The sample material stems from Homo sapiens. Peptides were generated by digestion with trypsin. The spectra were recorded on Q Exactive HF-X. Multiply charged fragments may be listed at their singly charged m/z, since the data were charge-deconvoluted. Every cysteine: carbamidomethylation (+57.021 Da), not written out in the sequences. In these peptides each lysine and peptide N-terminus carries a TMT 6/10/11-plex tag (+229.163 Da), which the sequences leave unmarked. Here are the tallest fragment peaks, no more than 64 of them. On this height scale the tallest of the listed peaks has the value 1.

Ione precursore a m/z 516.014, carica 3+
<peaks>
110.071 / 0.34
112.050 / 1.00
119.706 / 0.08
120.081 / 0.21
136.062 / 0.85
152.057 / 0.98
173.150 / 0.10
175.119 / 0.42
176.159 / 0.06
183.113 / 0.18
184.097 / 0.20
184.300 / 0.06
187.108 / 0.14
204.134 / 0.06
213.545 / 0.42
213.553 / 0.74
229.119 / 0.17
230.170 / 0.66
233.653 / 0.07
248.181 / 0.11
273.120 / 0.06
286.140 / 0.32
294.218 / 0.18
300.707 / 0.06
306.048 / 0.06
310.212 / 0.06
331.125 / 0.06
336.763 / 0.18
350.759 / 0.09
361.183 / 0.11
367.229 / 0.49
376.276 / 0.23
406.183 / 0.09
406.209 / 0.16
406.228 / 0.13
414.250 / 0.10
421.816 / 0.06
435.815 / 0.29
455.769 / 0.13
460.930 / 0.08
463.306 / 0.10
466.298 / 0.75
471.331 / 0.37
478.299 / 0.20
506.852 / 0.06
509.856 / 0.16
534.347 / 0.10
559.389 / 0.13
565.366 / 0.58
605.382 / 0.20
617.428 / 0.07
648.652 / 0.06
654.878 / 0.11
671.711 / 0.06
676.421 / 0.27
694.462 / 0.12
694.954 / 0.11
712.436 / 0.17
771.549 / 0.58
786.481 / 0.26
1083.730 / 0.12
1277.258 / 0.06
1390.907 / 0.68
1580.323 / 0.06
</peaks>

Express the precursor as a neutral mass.
In daltons, 1545.020, from (m/z − 1.00728) × 3.

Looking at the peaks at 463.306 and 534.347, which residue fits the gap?
The gap amounts to 71.041; the matching residue is alanine (A) at residue mass 71.037.

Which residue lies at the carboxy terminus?
Lysine, written K.

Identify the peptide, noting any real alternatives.
KIAVAAASK (0.99)

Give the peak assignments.
- 230.170: whole tag
- 771.549: b3
- 471.331: b5++
- 435.815: b4++
- 676.421: y5
- 376.276: y1
- 605.382: y4
- 294.218: b1++
- 1083.730: b7
- 463.306: y2
- 534.347: y3
- 350.759: b2++
- 506.852: b6++

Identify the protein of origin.
Cellular retinoic acid-binding protein 2 (CRABP2, P29373), residues 31 to 39.

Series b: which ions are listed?
b1, b2, b3, b4, b5, b6 and b7.

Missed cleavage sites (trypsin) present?
Number missed: 1, directly after K1.

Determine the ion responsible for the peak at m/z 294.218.
That peak, m/z 294.218, is b1++: the first residue (K), charge 2+.